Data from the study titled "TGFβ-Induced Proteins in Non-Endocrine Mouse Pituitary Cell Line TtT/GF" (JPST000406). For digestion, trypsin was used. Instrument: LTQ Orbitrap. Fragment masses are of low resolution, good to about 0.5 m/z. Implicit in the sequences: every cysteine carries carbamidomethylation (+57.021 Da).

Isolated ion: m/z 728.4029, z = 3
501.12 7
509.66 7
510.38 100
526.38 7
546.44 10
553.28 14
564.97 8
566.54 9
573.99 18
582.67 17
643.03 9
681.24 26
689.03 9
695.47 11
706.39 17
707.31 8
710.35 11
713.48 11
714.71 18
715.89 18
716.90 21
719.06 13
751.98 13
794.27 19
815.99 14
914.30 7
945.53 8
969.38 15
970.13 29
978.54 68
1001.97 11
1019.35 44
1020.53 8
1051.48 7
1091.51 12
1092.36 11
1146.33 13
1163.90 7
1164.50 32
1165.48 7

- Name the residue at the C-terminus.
  That is arginine (R).

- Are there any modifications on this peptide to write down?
  Yes, specifically a heavy SILAC label on R20.

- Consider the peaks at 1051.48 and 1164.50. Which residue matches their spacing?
  It works out to 113.02, which fits leucine or isoleucine (L/I) (residue mass 113.08).

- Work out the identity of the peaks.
  510.38 y9 2+, 978.54 y18 2+, 1019.35 y9, 1164.50 b11, 681.24 y6, 794.27 y7, 582.67 b11 2+, 553.28 y5, 815.99 b15 2+, 751.98 b14 2+, 1001.97 b19 2+, 695.47 b13 2+ or y19 3+, 1020.53 y9 iso1, 945.53 b18 2+, 914.30 y17 2+, 526.38 b10 2+, 1165.48 b11 iso1, 1051.48 b10

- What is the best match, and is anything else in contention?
  VQQAELHTGSLPQIQSTALR[Label:13C(6)]
ID confidence: 99%

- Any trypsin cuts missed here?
  Count: 0.